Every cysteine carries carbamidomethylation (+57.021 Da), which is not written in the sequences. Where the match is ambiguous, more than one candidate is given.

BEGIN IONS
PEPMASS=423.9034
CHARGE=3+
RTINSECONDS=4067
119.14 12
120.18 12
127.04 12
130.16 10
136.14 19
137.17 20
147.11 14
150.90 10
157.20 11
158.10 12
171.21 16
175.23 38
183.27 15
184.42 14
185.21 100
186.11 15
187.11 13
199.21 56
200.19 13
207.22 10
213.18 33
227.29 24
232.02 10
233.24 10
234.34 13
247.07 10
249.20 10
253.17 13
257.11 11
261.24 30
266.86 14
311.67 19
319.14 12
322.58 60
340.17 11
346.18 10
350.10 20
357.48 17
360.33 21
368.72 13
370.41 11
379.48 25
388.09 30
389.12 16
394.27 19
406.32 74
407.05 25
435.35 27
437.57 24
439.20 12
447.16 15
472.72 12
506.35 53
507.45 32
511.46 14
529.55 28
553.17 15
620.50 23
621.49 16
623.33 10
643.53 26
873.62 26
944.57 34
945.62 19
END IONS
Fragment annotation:
| m/z | ion |
|---|---|
| 175.23 | y1 +R |
| 435.35 | y3 +LF |
| 506.35 | y4 +A |
| 643.53 | y5 +H |
| 322.58 | y5++ |
| 873.62 | y7 +DD |
| 437.57 | y7++ |
| 944.57 | y8 +A |
| 529.55 | y9++ +L |
| 213.18 | b2 +VL |
| 199.21 | b4++ +LA |
| 157.20 | y1-H2O |
| 185.21 | a2 |
| 120.18 | Imm-F |
| 945.62 | y8 isotope |
Peptide matches:
* VLLADDHALFR - firm, 99%
Calculated mass: 1268.6877 Da
Share of listed intensity explained: 40%
Backbone bonds with an ion: 7 of 10
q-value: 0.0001
Source protein: DNA-binding response regulator (DR_0432, Q9RX83)
Organism: Deinococcus radiodurans
Residues the ladder does not order: V1-L2, L9-F10

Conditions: Species: Deinococcus radiodurans R1 = ATCC 13939 = DSM 20539. The sample: strain: R1 (ATCC 13939); material: whole-cell lysate; genotype: wild type; treatment: 8-oxoG-modified RNA bait; medium: TGY; time: harvested at OD600 0.8; extract: RNA affinity pull-down eluate. Peptides were generated by digestion with trypsin. MS/MS fragmentation: HCD. MS2 resolution: low (0.5 m/z tolerance).